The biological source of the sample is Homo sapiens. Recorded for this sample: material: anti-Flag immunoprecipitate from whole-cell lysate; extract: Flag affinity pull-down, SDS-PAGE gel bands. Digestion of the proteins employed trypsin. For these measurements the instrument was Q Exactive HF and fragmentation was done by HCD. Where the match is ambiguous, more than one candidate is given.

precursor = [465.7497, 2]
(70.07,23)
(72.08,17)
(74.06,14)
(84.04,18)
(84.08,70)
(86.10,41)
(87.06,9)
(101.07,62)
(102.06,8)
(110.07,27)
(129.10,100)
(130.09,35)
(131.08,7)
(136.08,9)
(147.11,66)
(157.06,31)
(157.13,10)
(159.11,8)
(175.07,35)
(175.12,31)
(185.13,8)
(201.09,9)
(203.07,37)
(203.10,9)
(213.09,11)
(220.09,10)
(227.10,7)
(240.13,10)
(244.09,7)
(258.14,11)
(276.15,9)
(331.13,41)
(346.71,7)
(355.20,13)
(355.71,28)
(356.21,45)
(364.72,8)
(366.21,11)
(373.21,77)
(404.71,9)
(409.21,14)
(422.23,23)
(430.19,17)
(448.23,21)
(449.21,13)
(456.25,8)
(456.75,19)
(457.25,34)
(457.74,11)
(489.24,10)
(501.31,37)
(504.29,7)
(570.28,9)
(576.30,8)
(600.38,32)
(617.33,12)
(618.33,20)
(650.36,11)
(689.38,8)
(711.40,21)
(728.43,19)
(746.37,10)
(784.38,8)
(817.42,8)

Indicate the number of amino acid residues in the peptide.
8 residues long.

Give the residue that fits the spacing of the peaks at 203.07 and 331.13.
The step is 128.06; glutamine (Q) has residue mass 128.06 and matches it.

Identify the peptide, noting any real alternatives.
{"SDQVKPEK": "99%"}

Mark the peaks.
[(147.11, "y1"), (276.15, "y2"), (373.21, "y3"), (501.31, "y4"), (600.38, "y5"), (728.43, "y6"), (364.72, "y6^2"), (422.23, "y7^2"), (203.07, "b2"), (331.13, "b3"), (430.19, "b4"), (784.38, "b7"), (129.10, "y1-H2O"), (130.09, "y1-NH3"), (258.14, "y2-H2O"), (355.20, "y3-H2O"), (711.40, "y6-NH3"), (355.71, "y6-H2O^2"), (356.21, "y6-NH3^2"), (175.07, "a2"), (456.75, "prec-H2O^2"), (227.10, "internal PE"), (244.09, "internal DQ"), (70.07, "imm P"), (72.08, "imm V"), (84.04, "imm E-H2O"), (84.08, "imm K-NH3"), (101.07, "imm Q"), (102.06, "imm E")]